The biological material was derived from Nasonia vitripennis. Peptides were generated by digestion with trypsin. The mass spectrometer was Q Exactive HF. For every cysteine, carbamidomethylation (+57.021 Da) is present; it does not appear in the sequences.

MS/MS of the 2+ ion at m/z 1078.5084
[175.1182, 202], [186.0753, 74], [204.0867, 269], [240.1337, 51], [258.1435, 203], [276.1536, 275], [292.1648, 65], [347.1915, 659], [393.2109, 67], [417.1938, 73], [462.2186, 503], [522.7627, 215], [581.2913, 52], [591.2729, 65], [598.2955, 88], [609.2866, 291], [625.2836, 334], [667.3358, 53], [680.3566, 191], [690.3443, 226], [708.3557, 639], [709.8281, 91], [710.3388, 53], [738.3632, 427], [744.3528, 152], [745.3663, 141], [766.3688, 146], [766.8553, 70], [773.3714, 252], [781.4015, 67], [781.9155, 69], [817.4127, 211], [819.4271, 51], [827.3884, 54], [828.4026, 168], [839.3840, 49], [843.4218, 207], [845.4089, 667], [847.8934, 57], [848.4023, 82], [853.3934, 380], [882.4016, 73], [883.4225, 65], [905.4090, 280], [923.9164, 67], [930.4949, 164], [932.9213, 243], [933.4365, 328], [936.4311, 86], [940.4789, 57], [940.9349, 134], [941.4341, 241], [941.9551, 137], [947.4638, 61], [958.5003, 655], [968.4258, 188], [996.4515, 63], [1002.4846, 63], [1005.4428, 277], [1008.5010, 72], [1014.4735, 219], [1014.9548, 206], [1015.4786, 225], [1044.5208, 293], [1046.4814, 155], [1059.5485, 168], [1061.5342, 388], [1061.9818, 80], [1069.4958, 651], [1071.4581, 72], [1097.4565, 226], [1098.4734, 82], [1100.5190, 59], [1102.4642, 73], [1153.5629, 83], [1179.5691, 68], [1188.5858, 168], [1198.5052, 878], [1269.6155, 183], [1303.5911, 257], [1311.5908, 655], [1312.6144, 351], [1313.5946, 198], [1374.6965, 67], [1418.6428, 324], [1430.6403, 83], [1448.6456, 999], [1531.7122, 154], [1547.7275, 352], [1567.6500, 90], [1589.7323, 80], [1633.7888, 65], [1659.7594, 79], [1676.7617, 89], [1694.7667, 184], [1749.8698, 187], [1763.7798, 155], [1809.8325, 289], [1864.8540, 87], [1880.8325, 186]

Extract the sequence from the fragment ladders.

Precursor m/z = 1078.5084, charge = 2+, neutral mass = 2155.002 Da.

Stepping through the y ions from the C-terminus, beginning from water plus a proton (19.018):
y2 276.1536: +257.1358 = perhaps A + W, or E + K, or R + T (order unknown)
y3 347.1915: +71.0379 = A
y4 462.2186: +115.0271 = D
y5 625.2836: +163.0650 = Y
y6 738.3632: +113.0796 = L/I
y7 853.3934: +115.0302 = D
y8 968.4258: +115.0324 = D
y9 1097.4565: +129.0307 = E
y10 1198.5052: +101.0487 = T
y11 1311.5908: +113.0856 = L/I
y12 1448.6456: +137.0548 = H
y13 1547.7275: +99.0819 = V
y14 1676.7617: +129.0342 = E
y15 1763.7798: +87.0181 = S
Last y -> MH+ (whole peptide): 392.23 = an open gap

b series | from N-terminus | start H+ (1.007):
b2 292.1648: +291.1575 = perhaps K + Y (order unknown)
b3 393.2109: +101.0461 = T
b5 609.2866: +216.0757 = perhaps D + T, or E + S (order unknown)
b6 708.3557: +99.0691 = V
b7 845.4089: +137.0532 = H
b8 958.5003: +113.0914 = L/I
b9 1059.5485: +101.0482 = T
b10 1188.5858: +129.0373 = E
b12 1418.6428: +230.0570 = possibly D + D
b13 1531.7122: +113.0694 = L/I
b14 1694.7667: +163.0545 = Y
b 1880.8325: +186.0658 = perhaps W, or A + D, or E + G (order unknown)
From the final b ion to the whole peptide (MH+ minus water): 257.17 = perhaps R + T (order unknown)

What the steps support is {291.1575}TSEVHLTEDDLYDA{257.1358}; they leave the rest open. Any L could be I.

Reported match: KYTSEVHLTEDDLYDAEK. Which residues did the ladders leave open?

- KY: calculated 291.158, observed 291.1575
- EK: calculated 257.138, observed 257.1358
The whole peptide comes to 2154.996 Da, against 2155.002 measured.

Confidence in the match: 0.99
Interpreted peaks: 276.1536 (y2), 347.1915 (y3), 462.2186 (y4), 625.2836 (y5), 738.3632 (y6), 853.3934 (y7), 968.4258 (y8), 1097.4565 (y9), 1198.5052 (y10), 1311.5908 (y11), 1448.6456 (y12), 1547.7275 (y13), 1676.7617 (y14), 1763.7798 (y15), 882.4016 (y15^2), 1864.8540 (y16), 932.9213 (y16^2), 1014.4735 (y17^2), 292.1648 (b2), 393.2109 (b3), 609.2866 (b5), 708.3557 (b6), 845.4089 (b7), 958.5003 (b8), 1059.5485 (b9), 1188.5858 (b10), 1303.5911 (b11), 1418.6428 (b12), 709.8281 (b12^2), 1531.7122 (b13), 766.3688 (b13^2), 1694.7667 (b14), 847.8934 (b14^2), 1809.8325 (b15), 905.4090 (b15^2), 1880.8325 (b16), 940.9349 (b16^2), 1005.4428 (b17^2), 258.1435 (y2-H2O), 1430.6403 (y12-H2O), 1659.7594 (y14-NH3), 923.9164 (y16-H2O^2), 591.2729 (b5-H2O), 690.3443 (b6-H2O), 827.3884 (b7-H2O), 828.4026 (b7-NH3), 940.4789 (b8-H2O), 839.3840 (b14-NH3^2), 996.4515 (b17-H2O^2), 581.2913 (a5), 680.3566 (a6), 817.4127 (a7), 1069.4958 (parent-H2O^2), 417.1938 (TSEV internal), 848.4023 (b14^2 M+1), 941.4341 (b16^2 M+1)